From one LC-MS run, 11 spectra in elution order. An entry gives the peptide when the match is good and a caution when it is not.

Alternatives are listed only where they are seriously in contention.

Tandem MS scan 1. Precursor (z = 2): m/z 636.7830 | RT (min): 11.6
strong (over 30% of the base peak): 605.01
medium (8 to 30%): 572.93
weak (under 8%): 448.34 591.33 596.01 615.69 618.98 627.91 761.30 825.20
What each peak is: {"y3+": 448.34, "parent-H2O++": 627.91, "b5+": 825.20}
Top candidate: [TMT6plex]-DM[Oxidation]AM[Oxidation]DLC[Carbamidomethyl]R, probability 0.60

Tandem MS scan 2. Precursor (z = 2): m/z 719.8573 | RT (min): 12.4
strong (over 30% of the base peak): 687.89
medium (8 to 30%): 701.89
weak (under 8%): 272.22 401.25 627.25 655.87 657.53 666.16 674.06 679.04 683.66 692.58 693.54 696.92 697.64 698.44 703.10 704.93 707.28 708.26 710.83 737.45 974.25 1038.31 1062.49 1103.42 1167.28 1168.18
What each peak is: {"y2+": 272.22, "y3+": 401.25, "y6+": 687.89, "parent-H2O++": 710.83, "b8+": 1038.31, "b9+": 1167.28, "b9+ M+1": 1168.18}
Top candidate: [TMT6plex]-M[Oxidation]VSTSATDEPR, probability 0.90
PTMs: a TMT 6/10/11-plex tag on the N-terminus and oxidation on M1
Bond coverage: 3 of 10
Protein match: Patatin-like phospholipase domain-containing protein 6 (PNPLA6, Q8IY17)
Position in protein: 370-380

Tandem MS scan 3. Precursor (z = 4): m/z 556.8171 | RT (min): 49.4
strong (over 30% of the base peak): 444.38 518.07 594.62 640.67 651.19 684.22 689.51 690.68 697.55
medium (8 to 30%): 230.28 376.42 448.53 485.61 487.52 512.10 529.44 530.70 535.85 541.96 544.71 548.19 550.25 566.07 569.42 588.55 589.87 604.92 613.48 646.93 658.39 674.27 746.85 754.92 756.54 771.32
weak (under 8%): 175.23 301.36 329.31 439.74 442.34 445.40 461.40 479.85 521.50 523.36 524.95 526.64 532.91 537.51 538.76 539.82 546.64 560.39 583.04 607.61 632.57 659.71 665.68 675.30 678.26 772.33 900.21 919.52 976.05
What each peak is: {"y1+": 175.23, "a1+": 301.36, "b1+": 329.31, "b2+": 444.38, "b2+ M+1": 445.40, "b8+++": 485.61, "y11+++": 518.07, "y5+": 529.44, "b10+++": 566.07, "b11+++": 589.87, "y13+++ or b6++": 594.62, "b12+++": 613.48, "b13+++": 651.19, "y6+": 658.39, "b4+": 674.27, "b4+ M+1": 675.30, "b14+++": 684.22, "y7+": 771.32, "y7+ M+1": 772.33, "b12++": 919.52, "b13++": 976.05}
Top candidate: [TMT6plex]-VDDDRK[TMT6plex]HEIEAAIVR, probability 0.99
PTMs: a TMT 6/10/11-plex tag on the N-terminus and a TMT 6/10/11-plex tag on K6
Bond coverage: 10 of 14
Protein match: Cullin-3 (CUL3, Q13618)
Position in protein: 695-709

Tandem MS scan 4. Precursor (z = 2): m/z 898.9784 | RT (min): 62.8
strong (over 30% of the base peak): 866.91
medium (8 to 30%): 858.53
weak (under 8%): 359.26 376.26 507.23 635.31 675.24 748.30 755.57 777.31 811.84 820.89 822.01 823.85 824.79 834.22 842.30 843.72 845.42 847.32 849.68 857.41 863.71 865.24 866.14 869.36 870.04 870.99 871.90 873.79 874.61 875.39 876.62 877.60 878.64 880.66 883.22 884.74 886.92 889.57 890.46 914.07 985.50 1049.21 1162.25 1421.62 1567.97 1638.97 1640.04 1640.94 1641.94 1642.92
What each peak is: {"y1+": 376.26, "b4+": 675.24, "y4+": 748.30}
Top candidate: [TMT6plex]-EMGQM[Oxidation]QVLQMK[TMT6plex], probability 0.85; or [TMT6plex]-EM[Oxidation]GQMQVLQMK[TMT6plex], probability 0.05
PTMs: a TMT 6/10/11-plex tag on the N-terminus, oxidation on M5 and a TMT 6/10/11-plex tag on K11
Bond coverage: 3 of 10
Protein match: DNA repair protein RAD50 (RAD50, Q92878)
Position in protein: 1044-1054

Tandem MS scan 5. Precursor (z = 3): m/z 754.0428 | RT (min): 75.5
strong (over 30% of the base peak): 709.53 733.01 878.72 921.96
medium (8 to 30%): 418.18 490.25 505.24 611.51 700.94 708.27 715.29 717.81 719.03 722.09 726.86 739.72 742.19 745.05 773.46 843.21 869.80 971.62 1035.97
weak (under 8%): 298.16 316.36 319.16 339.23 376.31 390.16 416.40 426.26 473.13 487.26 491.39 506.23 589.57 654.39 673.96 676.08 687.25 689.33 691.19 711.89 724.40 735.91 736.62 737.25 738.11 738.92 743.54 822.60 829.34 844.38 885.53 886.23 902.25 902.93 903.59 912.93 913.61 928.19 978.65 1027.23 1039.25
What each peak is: {"b2+": 319.16, "y1+": 376.31, "a3+": 390.16, "b3+": 418.18, "b4-H2O+": 487.26, "y2+": 490.25, "y2+ M+1": 491.39, "b4+": 505.24, "b4+ M+1": 506.23, "y8++": 611.51, "y10++": 709.53, "b6+": 715.29, "y11++": 773.46, "b7+": 843.21, "b7+ M+1": 844.38, "y13++": 878.72, "y14++": 921.96, "y15++": 971.62, "y6+": 978.65, "y16++": 1035.97}
Top candidate: [Acetyl]-M[Oxidation]EVSPLQPVNENM[Oxidation]QVNK[TMT6plex], probability 0.99
PTMs: acetylation on the N-terminus, oxidation on M1, oxidation on M13 and a TMT 6/10/11-plex tag on K17
Bond coverage: 10 of 16
Protein match: DNA topoisomerase 2-alpha (TOP2A, P11388)
Position in protein: 1-17

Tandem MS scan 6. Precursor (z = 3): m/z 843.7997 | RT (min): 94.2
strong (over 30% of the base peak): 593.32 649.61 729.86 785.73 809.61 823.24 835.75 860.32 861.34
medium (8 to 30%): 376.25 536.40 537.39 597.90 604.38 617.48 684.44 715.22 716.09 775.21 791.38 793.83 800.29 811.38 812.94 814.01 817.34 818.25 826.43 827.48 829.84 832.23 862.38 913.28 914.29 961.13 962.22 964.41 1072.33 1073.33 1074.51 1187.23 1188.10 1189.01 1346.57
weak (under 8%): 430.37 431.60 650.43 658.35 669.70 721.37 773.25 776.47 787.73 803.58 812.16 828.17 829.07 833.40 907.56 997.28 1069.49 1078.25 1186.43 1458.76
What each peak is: {"y1+": 376.25, "b4++": 430.37, "y2+": 536.40, "b7++": 593.32, "b8++ or y3+": 649.61, "b9++": 729.86, "y11++": 787.73, "b11-H2O++": 826.43, "b11++ or y12++": 835.75, "y5+": 860.32, "b6+": 1069.49, "y7+": 1072.33}
Top candidate: [TMT6plex]-K[TMT6plex]GQSPLDLC[Carbamidomethyl]PDPNLC[Carbamidomethyl]K[TMT6plex], probability 0.95
PTMs: a TMT 6/10/11-plex tag on the N-terminus, a TMT 6/10/11-plex tag on K1, carbamidomethylation on C9, carbamidomethylation on C15 and a TMT 6/10/11-plex tag on K16
Bond coverage: 8 of 15
Protein match: E3 ubiquitin-protein ligase MIB1 (MIB1, Q86YT6)
Position in protein: 772-787

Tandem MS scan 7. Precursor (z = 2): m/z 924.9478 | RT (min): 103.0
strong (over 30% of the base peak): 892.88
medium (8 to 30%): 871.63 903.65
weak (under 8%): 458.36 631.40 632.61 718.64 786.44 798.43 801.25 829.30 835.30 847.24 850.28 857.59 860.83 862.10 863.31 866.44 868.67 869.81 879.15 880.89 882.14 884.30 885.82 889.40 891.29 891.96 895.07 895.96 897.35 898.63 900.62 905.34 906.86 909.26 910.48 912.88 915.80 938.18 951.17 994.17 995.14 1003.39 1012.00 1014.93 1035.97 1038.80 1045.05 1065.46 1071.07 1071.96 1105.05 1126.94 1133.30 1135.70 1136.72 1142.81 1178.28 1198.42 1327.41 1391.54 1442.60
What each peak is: {"b2+": 458.36, "parent-H2O++": 915.80, "b8+": 1065.46, "y12+": 1391.54}
Top candidate: [TMT6plex]-LDGC[Carbamidomethyl]TAFALM[Oxidation]YEGR, probability 0.90
PTMs: a TMT 6/10/11-plex tag on the N-terminus, carbamidomethylation on C4 and oxidation on M10
Bond coverage: 2 of 13
Protein match: Bifunctional 3'-phosphoadenosine 5'-phosphosulfate synthase 1 (PAPSS1, O43252)
Position in protein: 320-333

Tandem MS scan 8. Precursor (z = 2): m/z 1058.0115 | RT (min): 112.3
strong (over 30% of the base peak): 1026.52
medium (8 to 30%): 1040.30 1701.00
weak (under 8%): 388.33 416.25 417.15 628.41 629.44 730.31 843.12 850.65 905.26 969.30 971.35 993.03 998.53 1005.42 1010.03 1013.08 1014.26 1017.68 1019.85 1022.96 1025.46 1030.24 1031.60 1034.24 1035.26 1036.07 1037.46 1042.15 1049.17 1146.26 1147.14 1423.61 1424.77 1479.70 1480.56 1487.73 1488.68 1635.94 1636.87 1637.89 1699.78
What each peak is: {"a1+": 388.33, "b1+": 416.25, "b1+ M+1": 417.15, "b3+": 628.41, "b3+ M+1": 629.44, "b6+": 1017.68, "b10+": 1479.70, "y15+": 1699.78}
Top candidate: [TMT6plex]-WPDFNQEAYVGGTM[Oxidation]VR, probability 0.90
PTMs: a TMT 6/10/11-plex tag on the N-terminus and oxidation on M14
Bond coverage: 4 of 15
Protein match: Polypeptide N-acetylgalactosaminyltransferase 2 (GALNT2, Q10471)
Position in protein: 78-93

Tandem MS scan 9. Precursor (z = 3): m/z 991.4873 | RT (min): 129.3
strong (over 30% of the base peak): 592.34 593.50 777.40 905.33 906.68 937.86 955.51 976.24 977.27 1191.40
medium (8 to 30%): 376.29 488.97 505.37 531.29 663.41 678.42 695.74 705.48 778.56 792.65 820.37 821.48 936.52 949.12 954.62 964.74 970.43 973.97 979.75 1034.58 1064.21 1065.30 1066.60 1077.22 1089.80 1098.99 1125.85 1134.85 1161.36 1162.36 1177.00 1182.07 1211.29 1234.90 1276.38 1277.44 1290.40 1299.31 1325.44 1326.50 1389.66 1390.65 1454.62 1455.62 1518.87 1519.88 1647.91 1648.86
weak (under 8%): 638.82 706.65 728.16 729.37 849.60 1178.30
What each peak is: {"y1+": 376.29, "y2+": 505.37, "b3+": 531.29, "y3+": 592.34, "y3+ M+1": 593.50, "b10++": 638.82, "y9++": 663.41, "b4+": 678.42, "b11++": 695.74, "y4+": 705.48, "y4+ M+1": 706.65, "y10++": 728.16, "b5+": 777.40, "b5+ M+1": 778.56, "y11++": 792.65, "y5+": 820.37, "y5+ M+1": 821.48, "b6+": 905.33, "y13++": 906.68, "y14++": 970.43, "b7+": 976.24, "y16++": 1034.58, "y7+": 1064.21, "y7+ M+1": 1065.30, "b17++": 1077.22, "y17++": 1098.99, "b18++": 1134.85, "b19-H2O++": 1182.07, "b19++": 1191.40, "y8+": 1211.29, "b20++": 1234.90, "b21++": 1299.31, "y9+": 1325.44, "y9+ M+1": 1326.50, "b11+": 1389.66, "b11+ M+1": 1390.65, "y10+": 1454.62, "y10+ M+1": 1455.62, "b12+": 1518.87, "b12+ M+1": 1519.88, "b13+": 1647.91, "b13+ M+1": 1648.86}
Top candidate: [TMT6plex]-SLTFVQAGQDLEENM[Oxidation]DEDISEK[TMT6plex], probability 0.99
PTMs: a TMT 6/10/11-plex tag on the N-terminus, oxidation on M15 and a TMT 6/10/11-plex tag on K22
Bond coverage: 18 of 21
Protein match: NudC domain-containing protein 1 (NUDCD1, Q96RS6)
Position in protein: 251-272

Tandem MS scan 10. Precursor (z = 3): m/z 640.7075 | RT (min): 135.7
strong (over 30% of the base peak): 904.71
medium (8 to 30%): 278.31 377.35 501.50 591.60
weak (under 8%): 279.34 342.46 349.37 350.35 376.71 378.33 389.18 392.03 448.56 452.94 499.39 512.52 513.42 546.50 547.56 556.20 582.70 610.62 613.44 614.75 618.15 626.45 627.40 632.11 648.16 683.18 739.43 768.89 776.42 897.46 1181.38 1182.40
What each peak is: {"b4++": 342.46, "b5++": 392.03, "b6++": 448.56, "b7++": 512.52, "b9++": 591.60, "y5+": 626.45, "b9+": 1181.38, "b9+ M+1": 1182.40}
Top candidate: [TMT6plex]-C[Carbamidomethyl]GVHVLQSALLQLPR, probability 0.90
PTMs: a TMT 6/10/11-plex tag on the N-terminus and carbamidomethylation on C1
Bond coverage: 6 of 14
Protein match: Nucleolar protein 9 (NOP9, Q86U38)
Position in protein: 141-155

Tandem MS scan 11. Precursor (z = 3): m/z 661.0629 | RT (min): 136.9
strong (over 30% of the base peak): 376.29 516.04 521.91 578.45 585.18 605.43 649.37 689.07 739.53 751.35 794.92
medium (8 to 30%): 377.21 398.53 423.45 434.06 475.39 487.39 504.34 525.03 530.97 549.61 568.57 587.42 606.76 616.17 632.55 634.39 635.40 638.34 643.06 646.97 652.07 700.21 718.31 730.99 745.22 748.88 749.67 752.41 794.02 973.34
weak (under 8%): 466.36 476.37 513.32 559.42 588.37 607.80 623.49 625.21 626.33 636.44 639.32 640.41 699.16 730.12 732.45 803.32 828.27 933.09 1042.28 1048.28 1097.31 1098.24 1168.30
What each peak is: {"y1+": 376.29, "y1+ M+1": 377.21, "b7-H2O++": 466.36, "b7++": 475.39, "y2-NH3+": 487.39, "y2+": 504.34, "b8-H2O++": 516.04, "b8++": 525.03, "b9++": 568.57, "y3-H2O+": 587.42, "y3+": 605.43, "y9++": 616.17, "b10-H2O++": 623.49, "b10++": 632.55, "b4+": 638.34, "b4+ M+1": 639.32, "b11++": 689.07, "y4+": 718.31, "b12++": 739.53, "b5+": 751.35, "b5+ M+1": 752.41}
Top candidate: [TMT6plex]-DPPVLPTVSQLTQK[TMT6plex], probability 0.99
PTMs: a TMT 6/10/11-plex tag on the N-terminus and a TMT 6/10/11-plex tag on K14
Bond coverage: 9 of 13
Protein match: Speckle targeted PIP5K1A-regulated poly(A) polymerase (TUT1, Q9H6E5)
Position in protein: 446-459

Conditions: The sample comes from Homo sapiens. Sample details: run type: fraction series; material: hiPSC-derived pancreatic endocrine cells and adult pancreatic islets (mixed in TMT pool); extract: basic pH reversed-phase peptide fraction. The peptides come from proteins digested with trypsin. Instrument: Orbitrap Fusion, CID. MS2 resolution: low (0.5 m/z tolerance).